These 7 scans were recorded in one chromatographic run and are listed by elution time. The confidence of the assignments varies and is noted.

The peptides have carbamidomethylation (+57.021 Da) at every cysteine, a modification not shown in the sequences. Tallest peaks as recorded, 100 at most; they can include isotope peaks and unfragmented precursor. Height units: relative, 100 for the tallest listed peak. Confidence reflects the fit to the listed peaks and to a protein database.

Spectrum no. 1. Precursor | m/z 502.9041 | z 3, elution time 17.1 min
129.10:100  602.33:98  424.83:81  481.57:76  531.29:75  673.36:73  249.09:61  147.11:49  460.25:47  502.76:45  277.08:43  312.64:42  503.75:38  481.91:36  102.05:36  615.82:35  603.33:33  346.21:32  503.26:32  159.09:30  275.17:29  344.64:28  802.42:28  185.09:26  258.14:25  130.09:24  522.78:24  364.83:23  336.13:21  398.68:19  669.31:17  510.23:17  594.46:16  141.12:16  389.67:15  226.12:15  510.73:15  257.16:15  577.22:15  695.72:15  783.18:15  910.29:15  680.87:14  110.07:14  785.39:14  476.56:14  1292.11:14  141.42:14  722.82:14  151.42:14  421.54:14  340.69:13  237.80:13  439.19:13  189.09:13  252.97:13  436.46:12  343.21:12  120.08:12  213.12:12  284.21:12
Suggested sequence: M(+15.99)EWNKEAAANAQK - very high
From protein: Cysteine-rich secretory protein 3 (CRISP3, P54108); Protein positions: 63-75; Neutral mass: 1505.690 Da
Peak annotations: 102.05: immonium E | 129.10: y1-H2O | 130.09: y1-NH3 | 147.11: y1 | 159.09: immonium W | 249.09: a2 | 257.16: y2-H2O | 258.14: y2-NH3 | 275.17: y2 | 277.08: b2 | 344.64: b5-NH3^2+ | 346.21: y3 | 460.25: y4 | 481.57: p-CH4SO^3+ | 481.91: p-CH4SO^3+ isotope | 522.78: y10^2+ | 531.29: y5 | 602.33: y6 | 603.33: y6 isotope | 615.82: y11^2+ | 673.36: y7 | 785.39: y8-NH3

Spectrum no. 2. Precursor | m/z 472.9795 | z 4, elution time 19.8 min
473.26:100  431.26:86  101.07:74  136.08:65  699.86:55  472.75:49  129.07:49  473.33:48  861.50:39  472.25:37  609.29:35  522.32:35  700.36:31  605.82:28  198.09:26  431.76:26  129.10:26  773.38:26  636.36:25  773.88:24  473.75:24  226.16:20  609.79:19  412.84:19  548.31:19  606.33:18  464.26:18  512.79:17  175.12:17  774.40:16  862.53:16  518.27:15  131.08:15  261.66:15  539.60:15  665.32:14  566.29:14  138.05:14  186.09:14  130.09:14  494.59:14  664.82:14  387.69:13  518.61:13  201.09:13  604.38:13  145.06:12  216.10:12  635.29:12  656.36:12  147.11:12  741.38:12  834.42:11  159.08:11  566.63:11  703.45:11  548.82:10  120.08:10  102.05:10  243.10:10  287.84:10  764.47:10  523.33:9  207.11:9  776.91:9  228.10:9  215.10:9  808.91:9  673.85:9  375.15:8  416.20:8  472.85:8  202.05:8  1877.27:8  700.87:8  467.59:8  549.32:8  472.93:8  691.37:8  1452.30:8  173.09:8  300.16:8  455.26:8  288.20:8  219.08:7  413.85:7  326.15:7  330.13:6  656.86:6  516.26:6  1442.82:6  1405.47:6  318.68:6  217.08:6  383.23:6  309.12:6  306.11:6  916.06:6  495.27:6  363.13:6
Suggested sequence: GAGSAM(+15.99)STDAYPKNPHLR - very high
From protein: Synaptosomal-associated protein 29 (SNAP29, O95721); Protein positions: 179-196; Neutral mass: 1887.889 Da
Peak annotations: 101.07: a2 | 129.07: b2 | 131.08: internal-SA-CO | 136.08: immonium Y | 145.06: internal-GS | 159.08: internal-SA | 175.12: y1 | 186.09: b3 | 198.09: internal-AGS-H2O | 216.10: internal-AGS | 219.08: internal-AM(+15.99) | 226.16: internal-PK | 261.66: y4^2+ | 287.84: y7^3+ | 288.20: y2 | 306.11: internal-SAM(+15.99) | 318.68: y5^2+ | 326.15: b5-H2O | 363.13: internal-GSAM(+15.99) | 375.15: internal-STDA | 431.26: y7^2+ | 431.76: y7^2+ isotope | 512.79: y8^2+ | 522.32: y4 | 539.60: y14^3+ | 548.31: y9^2+ | 605.82: y10^2+ | 606.33: y10^2+ isotope | 636.36: y5 | 699.86: y12^2+ | 700.36: y12^2+ isotope | 773.38: y13^2+ | 773.88: y13^2+ isotope | 861.50: y7

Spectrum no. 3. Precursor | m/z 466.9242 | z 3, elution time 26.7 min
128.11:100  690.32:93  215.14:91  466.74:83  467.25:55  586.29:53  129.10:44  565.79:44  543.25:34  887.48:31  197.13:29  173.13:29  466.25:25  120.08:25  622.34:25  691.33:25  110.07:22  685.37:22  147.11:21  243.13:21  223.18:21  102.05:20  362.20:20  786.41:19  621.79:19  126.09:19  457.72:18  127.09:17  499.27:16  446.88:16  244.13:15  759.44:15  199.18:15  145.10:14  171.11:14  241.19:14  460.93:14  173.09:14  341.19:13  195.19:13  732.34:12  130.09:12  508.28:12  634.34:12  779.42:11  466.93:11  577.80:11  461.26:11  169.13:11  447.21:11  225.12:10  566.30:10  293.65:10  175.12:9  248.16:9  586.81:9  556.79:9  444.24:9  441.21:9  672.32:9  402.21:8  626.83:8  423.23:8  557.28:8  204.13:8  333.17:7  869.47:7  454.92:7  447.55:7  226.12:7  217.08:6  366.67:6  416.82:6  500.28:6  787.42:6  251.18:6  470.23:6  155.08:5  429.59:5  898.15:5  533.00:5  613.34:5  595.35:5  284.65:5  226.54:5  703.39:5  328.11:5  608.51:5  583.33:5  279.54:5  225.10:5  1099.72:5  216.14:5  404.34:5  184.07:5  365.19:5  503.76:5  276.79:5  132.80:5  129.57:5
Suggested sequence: (+42.01)-LLDKTTVSHNTK - very high
From protein: NADH-cytochrome b5 reductase 1 (CYB5R1, Q9UHQ9); Protein positions: 51-62; Neutral mass: 1397.751 Da
Peak annotations: 110.07: immonium H | 128.11: a1 | 129.10: y1-H2O | 130.09: y1-NH3 | 147.11: y1 | 173.09: y3-NH3^2+ | 241.19: a2 | 248.16: y2 | 251.18: b2-H2O | 293.65: y5^2+ | 362.20: y3 | 444.24: y8^2+ | 460.93: p-H2O^3+ | 461.26: p-H2O^3+ isotope | 466.93: p^3+ | 499.27: y4 | 508.28: y9^2+ | 556.79: y10-H2O^2+ | 557.28: y10-NH3^2+ | 565.79: y10^2+ | 586.29: y5 | 595.35: b5-H2O | 613.34: y11-H2O^2+ | 622.34: y11^2+ | 626.83: b11^2+ | 685.37: y6 | 786.41: y7 | 787.42: y7 isotope

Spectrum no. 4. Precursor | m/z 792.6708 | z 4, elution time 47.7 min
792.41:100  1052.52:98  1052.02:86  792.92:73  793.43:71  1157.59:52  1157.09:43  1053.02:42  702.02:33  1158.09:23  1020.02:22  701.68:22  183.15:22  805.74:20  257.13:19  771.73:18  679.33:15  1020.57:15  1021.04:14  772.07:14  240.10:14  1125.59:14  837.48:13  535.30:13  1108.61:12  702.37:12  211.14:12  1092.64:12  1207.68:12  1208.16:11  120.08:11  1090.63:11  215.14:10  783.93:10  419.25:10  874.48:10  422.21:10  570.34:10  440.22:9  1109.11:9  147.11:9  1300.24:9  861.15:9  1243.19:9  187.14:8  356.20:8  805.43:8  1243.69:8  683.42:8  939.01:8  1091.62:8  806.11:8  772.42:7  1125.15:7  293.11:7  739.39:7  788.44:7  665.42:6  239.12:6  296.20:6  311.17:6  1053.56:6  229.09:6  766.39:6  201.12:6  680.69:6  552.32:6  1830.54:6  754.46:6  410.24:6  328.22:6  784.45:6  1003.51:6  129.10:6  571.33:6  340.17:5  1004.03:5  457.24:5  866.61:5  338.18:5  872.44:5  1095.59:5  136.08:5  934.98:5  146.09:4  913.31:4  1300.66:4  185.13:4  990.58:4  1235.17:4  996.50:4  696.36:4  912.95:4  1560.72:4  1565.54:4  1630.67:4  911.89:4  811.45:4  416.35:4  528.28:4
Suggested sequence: QQVTILATPLPEESM(+15.99)KQELQNLRDEIK - high
From protein: Syntaxin-4 (STX4, Q12846); Protein positions: 65-91; Neutral mass: 3166.654 Da
Peak annotations: 129.10: y1-H2O | 147.11: y1 | 239.12: b2-H2O | 240.10: b2-NH3 | 257.13: b2 | 328.22: internal-TIL | 338.18: b3-H2O | 356.20: b3 | 440.22: b4-NH3 | 457.24: b4 | 552.32: b5-H2O | 570.34: b5 | 683.42: b6 | 701.68: y17^3+ | 702.02: y17^3+ isotope | 739.39: y18^3+ | 754.46: b7 | 771.73: y19^3+ | 837.48: b8-H2O | 1003.51: y16^2+ | 1020.02: y17-CH4SO^2+ | 1052.02: y17^2+ | 1052.52: y17^2+ isotope | 1053.02: y17^2+ 2nd isotope | 1157.09: y19^2+ | 1157.59: y19^2+ isotope | 1158.09: y19^2+ 2nd isotope

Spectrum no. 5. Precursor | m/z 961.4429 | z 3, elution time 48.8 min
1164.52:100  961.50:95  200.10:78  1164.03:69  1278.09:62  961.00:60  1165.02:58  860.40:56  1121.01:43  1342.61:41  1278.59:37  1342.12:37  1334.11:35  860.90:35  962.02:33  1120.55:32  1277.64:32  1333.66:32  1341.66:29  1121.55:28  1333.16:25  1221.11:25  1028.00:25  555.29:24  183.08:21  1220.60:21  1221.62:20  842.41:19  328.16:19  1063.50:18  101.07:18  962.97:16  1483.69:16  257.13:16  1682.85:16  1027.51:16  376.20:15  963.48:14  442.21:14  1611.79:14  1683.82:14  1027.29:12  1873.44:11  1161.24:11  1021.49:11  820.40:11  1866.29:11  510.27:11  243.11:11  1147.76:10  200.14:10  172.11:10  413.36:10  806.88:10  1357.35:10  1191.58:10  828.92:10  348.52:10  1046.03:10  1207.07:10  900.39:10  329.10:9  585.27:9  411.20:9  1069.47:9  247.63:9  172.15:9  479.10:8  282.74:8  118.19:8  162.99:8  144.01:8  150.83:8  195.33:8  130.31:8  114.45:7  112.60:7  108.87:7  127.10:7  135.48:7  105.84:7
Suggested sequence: AQQNLSWEEIAKEYQN(+0.98)EEDSLGGSR - low; or AQQNLSWEEIAKEYQ(+0.98)NEEDSLGGSR - low
Same sequence; the site is what is uncertain.
From protein: 2-methoxy-6-polyprenyl-1,4-benzoquinol methylase, mitochondrial (COQ5, Q5HYK3); Protein positions: 142-166; Neutral mass: 2881.307 Da
Peak annotations, taking the likeliest candidate: 101.07: immonium Q | 172.11: a2 | 183.08: b2-NH3 | 200.10: b2 | 328.16: b3 | 376.20: y4 | 442.21: b4 | 555.29: b5 | 806.88: y14^2+ | 820.40: y8 | 1069.47: b9-NH3 | 1121.01: y19^2+ | 1278.09: y22^2+ | 1278.59: y22^2+ isotope | 1342.12: y23^2+

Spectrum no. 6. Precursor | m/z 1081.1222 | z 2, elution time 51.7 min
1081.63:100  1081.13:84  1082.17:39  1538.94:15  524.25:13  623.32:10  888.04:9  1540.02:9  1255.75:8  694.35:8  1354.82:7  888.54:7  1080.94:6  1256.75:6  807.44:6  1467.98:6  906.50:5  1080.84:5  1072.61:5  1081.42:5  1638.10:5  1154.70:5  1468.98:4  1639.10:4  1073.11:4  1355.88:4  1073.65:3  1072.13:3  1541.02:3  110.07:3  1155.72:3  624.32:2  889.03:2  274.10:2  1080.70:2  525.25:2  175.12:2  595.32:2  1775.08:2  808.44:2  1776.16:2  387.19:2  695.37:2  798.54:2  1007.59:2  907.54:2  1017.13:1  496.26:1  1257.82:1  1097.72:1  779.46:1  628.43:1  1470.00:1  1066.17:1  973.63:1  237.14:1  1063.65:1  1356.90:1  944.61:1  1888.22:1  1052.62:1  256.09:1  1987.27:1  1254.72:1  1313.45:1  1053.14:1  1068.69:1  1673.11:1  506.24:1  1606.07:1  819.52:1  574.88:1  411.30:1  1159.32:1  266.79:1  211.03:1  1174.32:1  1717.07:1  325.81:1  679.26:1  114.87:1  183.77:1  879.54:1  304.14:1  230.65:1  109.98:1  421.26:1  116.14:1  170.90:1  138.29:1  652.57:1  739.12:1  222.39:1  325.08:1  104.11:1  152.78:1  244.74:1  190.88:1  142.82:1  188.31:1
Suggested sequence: (+42.01)-SSGIHVALVTGGNKGIGLAIVR - high
From protein: Carbonyl reductase [NADPH] 1 (CBR1, P16152); Protein positions: 2-23; Neutral mass: 2160.230 Da
Peak annotations: 110.07: immonium H | 175.12: y1 | 237.14: internal-HV | 256.09: b3-H2O | 274.10: b3 | 387.19: b4 | 421.26: internal-IHVA | 524.25: b5 | 595.32: a6 | 623.32: b6 | 624.32: b6 isotope | 694.35: b7 | 807.44: b8 | 808.44: b8 isotope | 888.04: y18^2+ | 888.54: y18^2+ isotope | 889.03: y18^2+ 2nd isotope | 906.50: b9 | 1072.13: p-H2O^2+ | 1072.61: p-NH3^2+ | 1073.11: p-NH3^2+ isotope | 1081.13: p^2+ | 1081.63: p^2+ isotope | 1154.70: y12 | 1255.75: y13 | 1256.75: y13 isotope | 1354.82: y14 | 1538.94: y16 | 1775.08: y18

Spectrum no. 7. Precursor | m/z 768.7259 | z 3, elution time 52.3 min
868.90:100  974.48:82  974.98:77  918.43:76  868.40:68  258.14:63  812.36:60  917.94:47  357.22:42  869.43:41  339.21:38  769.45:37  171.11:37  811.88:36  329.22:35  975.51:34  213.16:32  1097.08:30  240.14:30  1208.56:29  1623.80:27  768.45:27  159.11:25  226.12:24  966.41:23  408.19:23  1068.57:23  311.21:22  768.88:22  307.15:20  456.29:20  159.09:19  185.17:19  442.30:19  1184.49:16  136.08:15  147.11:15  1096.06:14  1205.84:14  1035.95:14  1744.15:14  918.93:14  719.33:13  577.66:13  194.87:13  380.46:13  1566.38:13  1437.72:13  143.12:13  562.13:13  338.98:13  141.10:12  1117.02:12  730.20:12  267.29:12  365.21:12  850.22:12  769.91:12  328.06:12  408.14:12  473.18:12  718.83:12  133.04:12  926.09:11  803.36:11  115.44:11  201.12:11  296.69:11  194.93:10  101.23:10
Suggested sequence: LGSVLVLWDINKEGNEETCK - high
From protein: Epidermal retinol dehydrogenase 2 (SDR16C5, Q8N3Y7); Protein positions: 63-82; Neutral mass: 2303.156 Da
Peak annotations: 133.04: immonium C(cam) | 143.12: a2 | 147.11: y1 | 159.09: immonium W | 171.11: b2 | 240.14: b3-H2O | 258.14: b3 | 307.15: y2 | 329.22: a4 | 339.21: b4-H2O | 357.22: b4 | 408.19: y3 | 718.83: y12^2+ | 719.33: y12^2+ isotope | 803.36: y13-NH3^2+ | 868.40: y14^2+ | 868.90: y14^2+ isotope | 917.94: y15^2+ | 918.43: y15^2+ isotope | 918.93: y15^2+ 2nd isotope | 974.48: y16^2+ | 974.98: y16^2+ isotope | 1096.06: y19^2+

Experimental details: Origin (species): Homo sapiens. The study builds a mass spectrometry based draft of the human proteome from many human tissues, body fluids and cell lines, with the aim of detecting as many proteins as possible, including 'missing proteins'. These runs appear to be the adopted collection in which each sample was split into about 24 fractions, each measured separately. Cleaved with trypsin. Fragmentation was carried out by HCD.